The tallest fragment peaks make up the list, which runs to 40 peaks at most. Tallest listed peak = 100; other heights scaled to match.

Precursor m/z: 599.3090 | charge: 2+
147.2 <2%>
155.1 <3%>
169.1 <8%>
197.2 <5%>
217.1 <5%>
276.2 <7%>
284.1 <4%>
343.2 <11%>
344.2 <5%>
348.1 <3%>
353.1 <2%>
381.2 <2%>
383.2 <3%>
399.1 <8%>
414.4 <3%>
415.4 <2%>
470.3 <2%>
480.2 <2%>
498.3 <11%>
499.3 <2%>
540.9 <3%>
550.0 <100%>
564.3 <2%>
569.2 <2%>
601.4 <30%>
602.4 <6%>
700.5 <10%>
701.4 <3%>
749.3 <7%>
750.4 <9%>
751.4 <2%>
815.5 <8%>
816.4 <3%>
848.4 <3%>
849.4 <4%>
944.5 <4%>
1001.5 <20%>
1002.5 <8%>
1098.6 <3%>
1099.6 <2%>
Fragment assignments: 276.2 [y(2)+], 601.4 [y(5)+], 700.5 [y(6)+], 815.5 [y(7)+], 944.5 [y(8)+], 1001.5 [y(9)+], 1098.6 [y(10)+], 550.0 [y(10)++], 197.2 [b(2)+], 383.2 [b(4)+], 498.3 [b(5)+], 540.9 [y(10)-H2O++], 480.2 [b(5)-H2O+], 169.1 [a(2)+], 470.3 [a(5)+], 499.3 [b(5)+ isotope], 602.4 [y(5)+ isotope], 701.4 [y(6)+ isotope], 816.4 [y(7)+ isotope], 1002.5 [y(9)+ isotope], 1099.6 [y(10)+ isotope]
Sequence: VPGEDVPVETR (99%)
PTMs: none
Formula: C51H84N14O19
Monoisotopic mass: 1196.6037 Da
Precursor mass error: -0.2 ppm
Share of listed intensity explained: 76%
Bond coverage: 7 of 10

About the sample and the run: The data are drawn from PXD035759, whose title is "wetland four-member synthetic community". Sample details: organism: Ruminiclostridium cellulolyticum + Desulfovibrio vulgaris + Methanospirillum hungatei + Methanosaeta concilii; strain: H10 + Hildenborough + JF-1 + GP6; material: cells (quad-culture cell pellet); medium: modified VM medium with 10 g/L cellulose. Proteolysis: trypsin. These are HCD spectra acquired on LTQ Orbitrap Elite. MS2 resolution: low (0.5 m/z tolerance).